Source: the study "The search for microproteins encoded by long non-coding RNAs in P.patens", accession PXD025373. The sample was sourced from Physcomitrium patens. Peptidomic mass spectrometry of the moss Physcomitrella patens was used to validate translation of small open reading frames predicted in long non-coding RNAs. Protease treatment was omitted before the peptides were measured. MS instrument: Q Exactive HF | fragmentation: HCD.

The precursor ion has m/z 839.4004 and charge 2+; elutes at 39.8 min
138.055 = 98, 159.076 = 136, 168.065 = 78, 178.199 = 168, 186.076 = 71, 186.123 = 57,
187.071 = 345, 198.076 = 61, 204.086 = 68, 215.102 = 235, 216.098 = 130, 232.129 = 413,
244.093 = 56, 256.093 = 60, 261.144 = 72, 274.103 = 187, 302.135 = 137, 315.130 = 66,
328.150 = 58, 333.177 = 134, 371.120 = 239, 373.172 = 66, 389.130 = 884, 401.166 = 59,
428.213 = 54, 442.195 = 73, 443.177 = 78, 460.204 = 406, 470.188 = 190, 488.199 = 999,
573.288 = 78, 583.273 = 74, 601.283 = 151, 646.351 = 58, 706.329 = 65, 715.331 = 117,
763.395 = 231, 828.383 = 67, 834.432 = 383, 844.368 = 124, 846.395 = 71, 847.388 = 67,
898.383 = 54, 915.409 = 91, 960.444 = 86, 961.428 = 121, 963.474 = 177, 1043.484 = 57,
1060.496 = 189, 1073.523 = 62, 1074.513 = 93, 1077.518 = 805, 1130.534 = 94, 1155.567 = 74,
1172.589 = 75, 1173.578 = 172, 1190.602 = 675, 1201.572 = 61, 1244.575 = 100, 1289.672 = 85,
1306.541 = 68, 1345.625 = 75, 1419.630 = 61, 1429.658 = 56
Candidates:
#1 DASDVINEAKSNTTNV (secure)
Modified residues: none
Elemental formula: C67H112N20O30
Mass error: +0.6 ppm
Share of listed intensity explained: 81%
Bonds covered: 12 of 15
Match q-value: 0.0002
Taxon: Physcomitrium patens
Precursor neutral mass: 1676.786 Da
Order not fixed by the main ion series: D1-A2, K10-S11, N15-V16
Fragment assignments:
| m/z | ion |
|---|---|
| 159.076 | a2 |
| 187.071 | b2 |
| 215.102 | y2-NH3 |
| 216.098 | NT internal |
| 232.129 | y2 |
| 244.093 | NE internal |
| 256.093 | b3-H2O |
| 274.103 | b3 |
| 302.135 | SDV internal |
| 315.130 | NEA internal |
| 333.177 | y3 |
| 371.120 | b4-H2O |
| 373.172 | ASDV internal |
| 389.130 | b4 |
| 428.213 | INEA internal |
| 460.204 | a5 |
| 470.188 | b5-H2O |
| 488.199 | b5 |
| 573.288 | a6 |
| 583.273 | b6-H2O |
| 601.283 | b6 |
| 715.331 | b7 |
| 763.395 | y7 |
| 834.432 | y8 |
| 844.368 | b8 |
| 898.383 | b9-NH3 |
| 915.409 | b9 |
| 963.474 | y9 |
| 1060.496 | y10-NH3 |
| 1077.518 | y10 |
| 1130.534 | b11 |
| 1172.589 | y11-H2O |
| 1173.578 | y11-NH3 |
| 1190.602 | y11 |
| 1244.575 | b12 |
| 1289.672 | y12 |
| 1345.625 | b13 |